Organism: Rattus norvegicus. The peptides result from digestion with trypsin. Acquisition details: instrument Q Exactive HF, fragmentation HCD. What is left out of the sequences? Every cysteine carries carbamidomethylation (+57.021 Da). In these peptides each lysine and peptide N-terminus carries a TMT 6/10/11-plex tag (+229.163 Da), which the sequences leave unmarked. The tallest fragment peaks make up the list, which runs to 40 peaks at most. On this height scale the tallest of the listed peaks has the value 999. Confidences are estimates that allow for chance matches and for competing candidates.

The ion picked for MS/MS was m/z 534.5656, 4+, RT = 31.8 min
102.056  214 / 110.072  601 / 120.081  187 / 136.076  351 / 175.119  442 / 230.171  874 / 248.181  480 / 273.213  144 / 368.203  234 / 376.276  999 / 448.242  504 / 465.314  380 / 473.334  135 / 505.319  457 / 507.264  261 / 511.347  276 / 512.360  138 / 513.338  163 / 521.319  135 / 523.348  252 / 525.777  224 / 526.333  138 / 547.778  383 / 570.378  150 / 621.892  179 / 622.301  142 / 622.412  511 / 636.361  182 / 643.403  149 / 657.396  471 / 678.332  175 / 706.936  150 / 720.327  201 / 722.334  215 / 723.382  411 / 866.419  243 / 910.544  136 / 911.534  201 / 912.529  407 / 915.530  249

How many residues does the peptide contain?
13 residues in total.

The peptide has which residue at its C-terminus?
The residue is lysine (K).

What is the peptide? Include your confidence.
- TLQKPESAVSMEK, probability 99%

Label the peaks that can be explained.
376.276 -> y1 +K | 505.319 -> y2 +E | 636.361 -> y3 +M | 465.314 -> b4++ | 657.396 -> b8++ | 706.936 -> b9++ +V | 102.056 -> E immonium | 230.171 -> whole tag

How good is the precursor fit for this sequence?
+2.7 ppm, based on a calculated m/z of 534.5642.

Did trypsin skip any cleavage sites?
It has none.